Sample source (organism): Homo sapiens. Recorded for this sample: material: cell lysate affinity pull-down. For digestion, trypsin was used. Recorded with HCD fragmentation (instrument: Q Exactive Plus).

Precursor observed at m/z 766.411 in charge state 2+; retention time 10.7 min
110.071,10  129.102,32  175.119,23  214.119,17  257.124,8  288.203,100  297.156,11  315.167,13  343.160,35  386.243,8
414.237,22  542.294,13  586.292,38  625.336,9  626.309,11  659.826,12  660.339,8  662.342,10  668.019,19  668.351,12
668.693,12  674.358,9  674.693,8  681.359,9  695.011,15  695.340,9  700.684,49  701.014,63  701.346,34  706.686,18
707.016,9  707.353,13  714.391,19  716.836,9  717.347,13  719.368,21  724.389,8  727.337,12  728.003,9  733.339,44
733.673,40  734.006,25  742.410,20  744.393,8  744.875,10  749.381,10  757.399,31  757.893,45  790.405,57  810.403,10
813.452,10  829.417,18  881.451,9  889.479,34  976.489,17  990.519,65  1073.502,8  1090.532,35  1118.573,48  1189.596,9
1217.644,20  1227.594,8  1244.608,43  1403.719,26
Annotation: 175.12 -> y1 +R; 288.20 -> y2 +L; 719.37 -> y6; 790.41 -> y7 +A; 889.48 -> y8 +V; 990.52 -> y9 +T; 1118.57 -> y10 +Q; 1217.64 -> y11 +V; 1403.72 -> y13 +GE; 315.17 -> b3 +KGE; 414.24 -> b4 +V; 542.29 -> b5 +Q; 742.41 -> b7 +TV; 813.45 -> b8 +A; 1244.61 -> b12; 701.35 -> y6-H2O; 297.16 -> b3-H2O; 625.34 -> b6-H2O; 626.31 -> b6-NH3; 724.39 -> b7-H2O; 1227.59 -> b12-NH3; 757.40 -> prec-H2O 2+; 757.89 -> prec-NH3 2+
Peptide call: KGEVQTVASTQDLR (near certain)
Theoretical neutral mass: 1530.8002 Da; Intensity explained: 48%; Bonds covered: 9 of 13; Protein's organism: Homo sapiens; Precursor neutral mass: 1530.807 Da; Order taken from the database: G2-E3, S9-D12